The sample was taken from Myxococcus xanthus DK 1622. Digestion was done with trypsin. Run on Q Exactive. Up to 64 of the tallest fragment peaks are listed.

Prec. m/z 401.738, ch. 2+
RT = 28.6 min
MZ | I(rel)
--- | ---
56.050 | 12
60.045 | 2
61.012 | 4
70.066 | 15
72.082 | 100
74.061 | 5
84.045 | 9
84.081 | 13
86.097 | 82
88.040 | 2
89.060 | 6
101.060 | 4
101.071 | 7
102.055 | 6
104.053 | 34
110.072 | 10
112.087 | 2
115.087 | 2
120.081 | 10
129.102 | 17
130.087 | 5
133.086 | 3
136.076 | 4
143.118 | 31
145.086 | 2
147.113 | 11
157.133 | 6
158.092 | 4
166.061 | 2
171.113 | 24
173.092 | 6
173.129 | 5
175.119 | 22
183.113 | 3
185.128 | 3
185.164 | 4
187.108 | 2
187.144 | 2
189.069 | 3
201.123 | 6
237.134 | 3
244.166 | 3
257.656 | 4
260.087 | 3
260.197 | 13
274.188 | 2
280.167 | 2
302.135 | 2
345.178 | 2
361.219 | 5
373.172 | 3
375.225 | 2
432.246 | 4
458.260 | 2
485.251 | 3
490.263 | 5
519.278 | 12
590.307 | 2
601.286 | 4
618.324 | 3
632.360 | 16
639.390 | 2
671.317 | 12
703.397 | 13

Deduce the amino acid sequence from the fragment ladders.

The neutral mass calculated from the precursor m/z 401.738 and charge 2+ is 801.461 Da.

With water plus a proton (19.018) as the starting point, the y ladder from the C-terminus reads:
y1 147.113: +128.095 = K
y2 260.197: +113.084 = L/I
y3 375.225: +115.028 = D
y4 432.246: +57.021 = G
y5 519.278: +87.032 = S
y6 632.360: +113.082 = L/I
y7 703.397: +71.037 = A
Last y ion to MH+: 99.07 = V

VALSGDLK is the matched peptide, and its calculated mass is 801.460 Da. Note that the steps do not separate L from I.

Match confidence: 0.99
Peak labels: 60.045 = immonium S, 72.082 = immonium V, 84.081 = immonium K-NH3, 86.097 = immonium L/I, 88.040 = immonium D, 129.102 = y1-H2O, 130.087 = y1-NH3, 143.118 = a2, 147.113 = y1, 157.133 = internal-AL-CO, 171.113 = b2, 173.129 = internal-LS-CO, 183.113 = internal-LS-H2O, 185.128 = internal-AL, 201.123 = internal-LS, 260.087 = internal-SGD, 260.197 = y2, 373.172 = internal-LSGD, 375.225 = y3, 432.246 = y4, 519.278 = y5, 632.360 = y6, 703.397 = y7